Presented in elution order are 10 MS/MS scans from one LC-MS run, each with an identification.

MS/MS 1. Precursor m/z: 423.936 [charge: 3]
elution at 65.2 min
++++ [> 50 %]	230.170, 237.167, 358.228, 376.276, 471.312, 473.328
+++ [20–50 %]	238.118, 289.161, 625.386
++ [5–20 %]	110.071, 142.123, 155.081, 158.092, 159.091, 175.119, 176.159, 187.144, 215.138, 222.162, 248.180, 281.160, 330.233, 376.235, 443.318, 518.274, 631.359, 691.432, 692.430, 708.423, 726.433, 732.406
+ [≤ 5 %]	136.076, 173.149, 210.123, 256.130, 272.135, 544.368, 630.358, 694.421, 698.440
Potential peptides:
* [TMT6plex]-QIPGTAPK[TMT6plex]: 99%
Peak annotations:
  155.081 internal PG
  230.170 cleaved tag
  237.167 y2++
  238.118 internal PGT-H2O
  256.130 internal PGT
  330.233 a1
  358.228 b1
  376.276 y1
  443.318 a2
  471.312 b2
  473.328 y2
  544.368 y3
  625.386 b4
  698.440 a5
  708.423 b5-H2O
  726.433 b5

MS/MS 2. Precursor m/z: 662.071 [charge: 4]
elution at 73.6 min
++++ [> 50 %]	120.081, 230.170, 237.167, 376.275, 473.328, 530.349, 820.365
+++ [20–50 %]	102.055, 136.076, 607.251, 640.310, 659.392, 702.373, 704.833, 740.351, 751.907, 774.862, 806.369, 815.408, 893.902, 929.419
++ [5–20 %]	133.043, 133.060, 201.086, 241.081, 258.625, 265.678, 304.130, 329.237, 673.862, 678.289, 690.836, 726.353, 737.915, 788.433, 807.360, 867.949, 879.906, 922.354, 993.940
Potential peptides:
* [TMT6plex]-C[Carbamidomethyl]C[Carbamidomethyl]GAEDK[TMT6plex]EAC[Carbamidomethyl]FAEEGPK[TMT6plex]: 99%
Protein: Albumin (ALB, A0A3Q2I2E9)
Peak annotations:
  102.055 imm E
  120.081 imm F
  133.043 imm C(cam)
  201.086 internal AE
  230.170 cleaved tag
  237.167 y2++
  265.678 y3++
  376.275 y1
  473.328 y2
  530.349 y3
  607.251 b3
  640.310 b7++
  659.392 y4
  678.289 b4
  704.833 b8++
  740.351 b9++
  788.433 y5
  820.365 b10++
  893.902 b11++
  922.354 b6
  929.419 b12++
  993.940 b13++

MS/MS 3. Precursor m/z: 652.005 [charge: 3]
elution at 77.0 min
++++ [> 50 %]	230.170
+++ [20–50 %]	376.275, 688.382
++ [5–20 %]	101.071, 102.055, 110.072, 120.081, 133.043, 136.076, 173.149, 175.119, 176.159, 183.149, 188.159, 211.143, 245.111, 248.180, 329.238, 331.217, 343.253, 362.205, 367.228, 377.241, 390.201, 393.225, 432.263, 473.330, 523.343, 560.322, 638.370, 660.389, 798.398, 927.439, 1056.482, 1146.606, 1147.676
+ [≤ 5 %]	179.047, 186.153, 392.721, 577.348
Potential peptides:
* [TMT6plex]-TTQQPLEEC[Carbamidomethyl]DFK[TMT6plex]: 99%
Peak annotations:
  101.071 imm Q
  102.055 imm E
  120.081 imm F
  133.043 imm C(cam)
  230.170 cleaved tag
  331.217 b1
  376.275 y1
  432.263 b2
  523.343 y2
  560.322 b3
  638.370 y3
  660.389 a4
  688.382 b4
  798.398 y4
  927.439 y5
  1056.482 y6

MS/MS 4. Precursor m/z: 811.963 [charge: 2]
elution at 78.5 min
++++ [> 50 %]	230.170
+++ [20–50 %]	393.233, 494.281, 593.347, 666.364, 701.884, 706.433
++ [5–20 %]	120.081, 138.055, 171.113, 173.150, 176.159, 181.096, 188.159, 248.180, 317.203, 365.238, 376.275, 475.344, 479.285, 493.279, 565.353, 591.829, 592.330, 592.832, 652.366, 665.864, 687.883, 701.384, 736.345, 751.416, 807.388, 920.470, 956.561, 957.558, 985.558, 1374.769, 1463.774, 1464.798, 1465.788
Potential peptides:
* [TMT6plex]-SSSNMAIVEVK[TMT6plex]: 90%
Peak annotations:
  230.170 cleaved tag
  317.203 b1
  376.275 y1
  475.344 y2
  736.345 b5
  807.388 b6
  920.470 b7

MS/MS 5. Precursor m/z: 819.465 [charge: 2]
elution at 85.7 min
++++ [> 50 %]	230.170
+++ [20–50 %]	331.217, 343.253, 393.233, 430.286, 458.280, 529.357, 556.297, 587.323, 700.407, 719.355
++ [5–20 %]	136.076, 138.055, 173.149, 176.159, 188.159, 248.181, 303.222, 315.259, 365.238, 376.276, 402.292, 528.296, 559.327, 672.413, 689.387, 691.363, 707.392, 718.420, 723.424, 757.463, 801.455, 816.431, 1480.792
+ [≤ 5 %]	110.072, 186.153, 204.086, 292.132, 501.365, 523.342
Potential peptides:
* [TMT6plex]-LSEEQVAEFK[TMT6plex]: 99%
Protein: Calmodulin like 5 (CALML5, A0A9L0RU14)
Peak annotations:
  230.170 cleaved tag
  315.259 a1
  343.253 b1
  376.276 y1
  402.292 a2
  430.286 b2
  523.342 y2
  559.327 b3
  723.424 y4
  816.431 b5

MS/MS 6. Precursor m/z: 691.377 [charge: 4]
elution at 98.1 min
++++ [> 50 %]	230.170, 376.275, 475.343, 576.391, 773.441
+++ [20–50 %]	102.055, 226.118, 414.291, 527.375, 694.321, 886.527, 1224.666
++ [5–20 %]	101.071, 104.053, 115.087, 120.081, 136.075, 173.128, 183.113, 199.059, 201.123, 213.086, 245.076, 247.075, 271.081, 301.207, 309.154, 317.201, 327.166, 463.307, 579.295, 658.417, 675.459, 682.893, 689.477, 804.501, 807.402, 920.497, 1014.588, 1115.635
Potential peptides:
* [TMT6plex]-AIIMDLQTPQTTTADEEVTVK[TMT6plex]: 99%
Protein: Prolactin-inducible protein homolog (PIP, F6V6R7)
Peak annotations:
  101.071 imm Q
  102.055 imm E
  104.053 imm M
  173.128 internal VT-CO
  183.113 internal VT-H2O
  201.123 internal VT
  226.118 internal PQ
  230.170 cleaved tag
  245.076 internal DE
  247.075 internal MD
  301.207 b1
  309.154 internal QTP-H2O
  327.166 internal QTP
  376.275 y1
  414.291 b2
  475.343 y2
  527.375 b3
  576.391 y3
  658.417 b4
  675.459 y4
  773.441 b5
  804.501 y5
  886.527 b6
  1014.588 b7
  1115.635 b8

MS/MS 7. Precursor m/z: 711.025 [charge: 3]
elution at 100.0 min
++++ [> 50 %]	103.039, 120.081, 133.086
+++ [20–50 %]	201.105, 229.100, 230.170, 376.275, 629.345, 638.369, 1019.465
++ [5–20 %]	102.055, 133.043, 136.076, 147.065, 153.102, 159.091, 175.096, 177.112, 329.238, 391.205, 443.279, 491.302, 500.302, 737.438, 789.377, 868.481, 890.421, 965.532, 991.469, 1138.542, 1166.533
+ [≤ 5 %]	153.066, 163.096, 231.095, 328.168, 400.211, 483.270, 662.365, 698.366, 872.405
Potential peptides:
* [TMT6plex]-VNGEC[Carbamidomethyl]TEFPMVFDK[TMT6plex]: 99%
Protein: Major allergen Equ c 1 (Q95182)
Peak annotations:
  102.055 imm E
  120.081 imm F
  133.043 imm C(cam)
  201.105 internal PM-CO
  229.100 internal PM
  230.170 cleaved tag
  231.095 internal TE
  328.168 internal PMV
  329.238 b1
  376.275 y1
  443.279 b2
  483.270 y6++
  491.302 y2
  500.302 b3
  629.345 b4
  638.369 y3
  737.438 y4
  789.377 b5
  868.481 y5
  872.405 b6-H2O
  890.421 b6
  965.532 y6
  991.469 a7
  1019.465 b7
  1138.542 a8
  1166.533 b8

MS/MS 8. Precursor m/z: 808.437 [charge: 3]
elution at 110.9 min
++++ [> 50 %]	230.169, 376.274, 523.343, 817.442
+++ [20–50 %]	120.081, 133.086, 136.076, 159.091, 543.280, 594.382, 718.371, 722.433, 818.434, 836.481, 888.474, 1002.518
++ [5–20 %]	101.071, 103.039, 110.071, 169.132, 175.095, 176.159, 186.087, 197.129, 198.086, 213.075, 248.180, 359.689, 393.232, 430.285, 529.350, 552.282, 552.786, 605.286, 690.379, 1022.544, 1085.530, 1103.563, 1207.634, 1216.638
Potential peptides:
* [TMT6plex]-TC[Carbamidomethyl]NLVANTLGQWNQAFK[TMT6plex]: 99%
Protein: Polymeric immunoglobulin receptor (PIGR, A0A9L0T780)
Peak annotations:
  101.071 imm Q
  120.081 imm F
  159.091 imm W
  186.087 internal AN
  230.169 cleaved tag
  376.274 y1
  523.343 y2
  594.382 y3
  605.286 b3
  690.379 a4
  718.371 b4
  722.433 y4
  817.442 b5
  836.481 y5
  888.474 b6
  1002.518 b7
  1022.544 y6
  1103.563 b8
  1207.634 y8
  1216.638 b9

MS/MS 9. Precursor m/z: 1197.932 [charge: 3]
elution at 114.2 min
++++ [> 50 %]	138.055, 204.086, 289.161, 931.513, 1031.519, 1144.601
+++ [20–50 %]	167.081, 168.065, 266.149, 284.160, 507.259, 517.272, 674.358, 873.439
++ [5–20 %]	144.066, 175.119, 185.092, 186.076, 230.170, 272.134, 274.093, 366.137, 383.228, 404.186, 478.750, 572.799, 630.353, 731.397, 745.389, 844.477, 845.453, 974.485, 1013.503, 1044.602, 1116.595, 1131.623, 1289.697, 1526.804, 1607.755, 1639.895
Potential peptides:
* [TMT6plex]-VETDAQTGLPSVVLGEC[Carbamidomethyl]SDDSASISLTLLDNR: 99%
Peak annotations:
  167.081 internal PS-H2O
  175.119 y1
  185.092 internal PS
  230.170 cleaved tag
  266.149 internal PSV-H2O
  272.134 y2-NH3
  284.160 internal PSV
  289.161 y2
  383.228 internal PSVV
  404.186 y3
  517.272 y4
  630.353 y5
  674.358 b4
  731.397 y6
  745.389 b5
  844.477 y7
  845.453 a6
  873.439 b6
  931.513 y8
  974.485 b7
  1013.503 b8-H2O
  1031.519 b8
  1044.602 y9
  1116.595 a9
  1131.623 y10
  1144.601 b9
  1289.697 y12
  1526.804 b13
  1639.895 b14

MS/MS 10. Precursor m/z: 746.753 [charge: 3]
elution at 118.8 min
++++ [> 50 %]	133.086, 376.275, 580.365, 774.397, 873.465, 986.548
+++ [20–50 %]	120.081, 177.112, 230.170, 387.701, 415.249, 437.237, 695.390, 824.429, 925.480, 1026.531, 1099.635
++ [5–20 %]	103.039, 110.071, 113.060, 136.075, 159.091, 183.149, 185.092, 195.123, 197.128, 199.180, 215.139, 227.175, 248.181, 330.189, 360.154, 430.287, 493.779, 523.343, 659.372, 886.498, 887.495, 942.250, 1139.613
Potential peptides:
* [TMT6plex]-GQPFDVLIITTEDGFK[TMT6plex]: 99%
Peak annotations:
  120.081 imm F
  197.128 internal IT-H2O
  199.180 internal LI-CO
  215.139 internal IT
  227.175 internal LI
  230.170 cleaved tag
  360.154 internal PFD
  376.275 y1
  415.249 b2
  523.343 y2
  580.365 y3
  659.372 b4
  695.390 y4
  774.397 b5
  824.429 y5
  873.465 b6
  925.480 y6
  986.548 b7
  1026.531 y7
  1099.635 b8
  1139.613 y8

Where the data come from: Species: Equus caballus. The study asks how the salivary proteome of horses changes with acute abdominal disease, to find possible biomarkers. Saliva from diseased horses and healthy horses was labelled with TMT 6-plex and run in multiplexed sets, each containing a pooled internal standard. Experimental condition: material: saliva; mixed conditions: acute abdominal disease and healthy horses with pooled internal standard. Digestion was done with trypsin. Acquisition instrument: Q Exactive Plus.